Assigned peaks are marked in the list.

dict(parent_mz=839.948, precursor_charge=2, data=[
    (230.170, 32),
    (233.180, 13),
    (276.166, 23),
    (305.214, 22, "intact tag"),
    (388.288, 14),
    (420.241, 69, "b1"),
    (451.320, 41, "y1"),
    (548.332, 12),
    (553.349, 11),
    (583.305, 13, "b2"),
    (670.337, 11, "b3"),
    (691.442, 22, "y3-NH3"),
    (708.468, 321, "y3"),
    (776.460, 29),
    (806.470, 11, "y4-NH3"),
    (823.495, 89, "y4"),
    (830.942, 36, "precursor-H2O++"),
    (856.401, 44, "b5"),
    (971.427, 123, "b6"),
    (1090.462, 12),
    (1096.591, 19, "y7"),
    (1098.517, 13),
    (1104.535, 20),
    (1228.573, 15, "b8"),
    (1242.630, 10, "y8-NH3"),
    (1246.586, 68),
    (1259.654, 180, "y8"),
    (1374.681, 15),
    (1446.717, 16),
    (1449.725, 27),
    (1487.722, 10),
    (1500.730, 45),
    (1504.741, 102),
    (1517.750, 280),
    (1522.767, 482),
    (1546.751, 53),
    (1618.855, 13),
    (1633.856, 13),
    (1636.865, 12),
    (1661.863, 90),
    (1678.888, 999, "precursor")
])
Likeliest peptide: (+304.21)-DYSADDTRK(+304.21) [0.99]
PTMs: a TMTpro tag on the N-terminus and a TMTpro tag on K9 | Matched intensity: 59% | Backbone bonds with an ion: 6 of 8 | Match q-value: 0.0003 | Protein: Dystrophin-like (LOC103067867, A0A9F2R3D7) | Organism: Python bivittatus | Order not shown by the fragments: A4-D5, T7-R8

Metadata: The sample was taken from Python bivittatus. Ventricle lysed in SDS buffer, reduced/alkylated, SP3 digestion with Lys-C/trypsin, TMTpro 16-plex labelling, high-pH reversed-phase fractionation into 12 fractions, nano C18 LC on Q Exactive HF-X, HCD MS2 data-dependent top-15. Conditions of this sample: material: heart ventricle tissue; mixed: pooled feeding timepoints (TMT multiplex). Proteins were digested with trypsin. What were the spectra measured on? Q Exactive HF-X. Where isotope peaks gave a fragment's charge, it was converted to its singly charged m/z.